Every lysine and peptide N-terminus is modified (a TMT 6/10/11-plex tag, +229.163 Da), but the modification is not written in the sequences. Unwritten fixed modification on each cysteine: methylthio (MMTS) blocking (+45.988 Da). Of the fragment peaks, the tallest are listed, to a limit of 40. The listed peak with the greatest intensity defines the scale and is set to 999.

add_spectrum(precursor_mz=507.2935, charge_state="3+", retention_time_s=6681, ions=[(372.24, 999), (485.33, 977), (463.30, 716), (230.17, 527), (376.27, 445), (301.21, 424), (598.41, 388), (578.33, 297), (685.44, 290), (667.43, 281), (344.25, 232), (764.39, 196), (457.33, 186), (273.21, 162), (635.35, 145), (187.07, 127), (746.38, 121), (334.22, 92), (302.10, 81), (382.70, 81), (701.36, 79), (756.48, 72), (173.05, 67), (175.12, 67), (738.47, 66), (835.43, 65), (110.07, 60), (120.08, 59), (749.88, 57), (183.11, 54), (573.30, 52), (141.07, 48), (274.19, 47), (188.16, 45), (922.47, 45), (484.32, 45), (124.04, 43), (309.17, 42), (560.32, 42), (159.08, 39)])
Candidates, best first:
1. AAIISAEGDSK (prob. 99%)
Formula: C60[13C]8H116N14[15N]2O22
Calculated monoisotopic mass: 1518.8659 Da
Precursor mass error: -4.8 ppm
Matched intensity: 91%
Cleavages seen: 10 of 10
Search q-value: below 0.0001
Residues the ladder does not order: none
Peaks accounted for: 376.27 is y1 +K; 463.30 is y2 +S; 578.33 is y3 +D; 635.35 is y4 +G; 764.39 is y5 +E; 382.70 is y5(2+); 835.43 is y6 +A; 922.47 is y7 +S; 301.21 is b1 +A; 372.24 is b2 +A; 485.33 is b3 +I; 598.41 is b4 +I; 685.44 is b5 +S; 756.48 is b6 +A; 560.32 is y3-H2O; 309.17 is y4-H2O(2+); 746.38 is y5-H2O; 667.43 is b5-H2O; 738.47 is b6-H2O; 273.21 is a1; 344.25 is a2; 457.33 is a3; 141.07 is internal-SA-H2O; 159.08 is internal-SA; 173.05 is internal-GD; 187.07 is internal-EG; 302.10 is internal-EGD; 230.17 is tag ion

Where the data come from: The study's record names Mus musculus and Rattus norvegicus. The protein sample was treated with trypsin for digestion. Instrument used: Q Exactive HF.